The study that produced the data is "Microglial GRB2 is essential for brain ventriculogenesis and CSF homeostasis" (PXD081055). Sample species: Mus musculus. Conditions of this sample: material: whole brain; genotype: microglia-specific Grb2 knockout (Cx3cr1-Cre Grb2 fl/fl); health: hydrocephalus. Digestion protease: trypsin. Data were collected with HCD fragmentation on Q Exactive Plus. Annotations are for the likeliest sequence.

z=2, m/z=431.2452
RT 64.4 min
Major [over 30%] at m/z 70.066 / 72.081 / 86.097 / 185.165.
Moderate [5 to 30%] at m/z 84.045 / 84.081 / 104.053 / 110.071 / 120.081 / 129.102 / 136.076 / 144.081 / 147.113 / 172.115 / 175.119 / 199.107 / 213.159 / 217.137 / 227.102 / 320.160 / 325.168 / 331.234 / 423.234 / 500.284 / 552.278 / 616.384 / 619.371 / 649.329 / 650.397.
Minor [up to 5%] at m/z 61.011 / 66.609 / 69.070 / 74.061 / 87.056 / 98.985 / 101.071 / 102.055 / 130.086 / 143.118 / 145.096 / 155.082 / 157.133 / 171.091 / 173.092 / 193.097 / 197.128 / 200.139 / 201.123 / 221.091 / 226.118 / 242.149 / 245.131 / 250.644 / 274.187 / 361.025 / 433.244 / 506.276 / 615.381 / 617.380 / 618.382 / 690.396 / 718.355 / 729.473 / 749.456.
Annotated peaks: 70.066 = immonium P, 72.081 = immonium V, 74.061 = immonium T, 84.045 = immonium E-18, 86.097 = immonium L/I, 102.055 = immonium E, 120.081 = immonium F, 175.119 = y1, 185.165 = a2, 199.107 = int. PE-28, 213.159 = b2, 227.102 = int. PE, 325.168 = y5(2+), 423.234 = y3, 552.278 = y4, 649.329 = y5
Sequence: VLPEFTR
Posterior probability: 0.80
Measured neutral mass: 860.476 Da